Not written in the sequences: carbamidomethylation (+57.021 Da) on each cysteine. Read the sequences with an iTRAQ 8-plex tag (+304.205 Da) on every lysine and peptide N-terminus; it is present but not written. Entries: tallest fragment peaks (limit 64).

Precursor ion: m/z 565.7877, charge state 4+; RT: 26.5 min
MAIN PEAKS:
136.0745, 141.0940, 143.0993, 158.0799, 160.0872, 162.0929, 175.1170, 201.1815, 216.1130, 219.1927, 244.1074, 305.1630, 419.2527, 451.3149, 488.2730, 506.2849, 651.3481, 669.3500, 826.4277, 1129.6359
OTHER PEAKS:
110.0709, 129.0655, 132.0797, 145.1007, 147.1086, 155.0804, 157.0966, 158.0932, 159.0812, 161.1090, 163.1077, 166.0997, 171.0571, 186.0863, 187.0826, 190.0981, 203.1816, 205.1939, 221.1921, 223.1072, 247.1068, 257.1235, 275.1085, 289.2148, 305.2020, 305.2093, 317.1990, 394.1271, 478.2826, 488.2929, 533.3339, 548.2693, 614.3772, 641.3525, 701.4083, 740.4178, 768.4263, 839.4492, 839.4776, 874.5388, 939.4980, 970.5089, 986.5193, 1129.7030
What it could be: {"NSYVAGQYDDAASYK": "99%"}
Mods: only the fixed ones | Cleavages seen: 7 of 14 | Neutral mass: 2259.122 Da | Residues whose order the peaks leave open: V4-A5, G6-A12
Annotation:
m/z 136.0745: Imm-Y
m/z 257.1235: internal-AGQ
m/z 305.2093: intact tag
m/z 419.2527: b1
m/z 451.3149: y1
m/z 488.2730: b2-H2O
m/z 506.2849: b2
m/z 614.3772: y2
m/z 641.3525: a3
m/z 669.3500: b3
m/z 701.4083: y3
m/z 839.4492: b5

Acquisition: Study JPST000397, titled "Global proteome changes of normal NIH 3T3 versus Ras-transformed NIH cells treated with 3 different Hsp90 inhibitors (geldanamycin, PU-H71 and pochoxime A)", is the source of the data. Species of origin: Mus musculus. Sample conditions: material: cultured fibroblast cells; time: 24 h treatment; medium: DMEM with 10% fetal bovine serum; mixed in run: normal NIH-3T3 and Ras-transformed NIH-3T3 cells treated with vehicle (DMSO), geldanamycin, PU-H71 or pochoxime A. The protease used was trypsin. The mass spectrometer was TripleTOF 5600.